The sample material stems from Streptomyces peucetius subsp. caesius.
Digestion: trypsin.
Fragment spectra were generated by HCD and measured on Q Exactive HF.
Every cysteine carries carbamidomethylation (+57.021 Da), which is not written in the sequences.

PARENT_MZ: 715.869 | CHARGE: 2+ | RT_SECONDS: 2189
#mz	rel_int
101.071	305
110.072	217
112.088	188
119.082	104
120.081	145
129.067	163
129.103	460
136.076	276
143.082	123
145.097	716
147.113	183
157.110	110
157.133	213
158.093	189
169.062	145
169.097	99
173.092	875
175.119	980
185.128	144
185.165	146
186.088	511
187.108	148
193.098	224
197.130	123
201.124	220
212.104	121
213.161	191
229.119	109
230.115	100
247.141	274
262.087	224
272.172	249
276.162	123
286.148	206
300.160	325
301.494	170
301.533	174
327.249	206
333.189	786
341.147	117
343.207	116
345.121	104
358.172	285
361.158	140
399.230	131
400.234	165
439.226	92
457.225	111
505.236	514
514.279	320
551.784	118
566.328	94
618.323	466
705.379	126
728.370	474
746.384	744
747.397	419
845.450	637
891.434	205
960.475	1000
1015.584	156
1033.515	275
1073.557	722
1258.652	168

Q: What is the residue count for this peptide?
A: It contains 14 residues.

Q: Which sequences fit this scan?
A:
1) TAGQLDVQLGDTGR (0.99)

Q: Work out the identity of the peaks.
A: 175.119 y1 | 333.189 y3 | 505.236 y5 | 618.323 y6 | 746.384 y7 | 845.450 y8 | 960.475 y9 | 1073.557 y10 | 1258.652 y12 | 173.092 b2 | 230.115 b3 | 358.172 b4 | 157.110 y1-H2O | 158.093 y1-NH3 | 728.370 y7-H2O | 212.104 b3-H2O | 341.147 b4-NH3 | 145.097 a2 | 129.067 AG internal | 186.088 GQ internal | 201.124 LD-CO internal | 229.119 LD internal | 101.071 immonium Q | 112.088 immonium R-NH3

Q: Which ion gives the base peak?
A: m/z 960.475 = y9; the last 9 residues (DVQLGDTGR), charge 1+.

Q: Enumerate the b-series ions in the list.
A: b2, b3 and b4.

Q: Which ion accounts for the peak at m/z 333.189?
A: m/z 333.189 is assigned as y3, that is, the last 3 residues (TGR), charge 1+.

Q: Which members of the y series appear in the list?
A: y1, y3, y5, y6, y7, y8, y9, y10 and y12.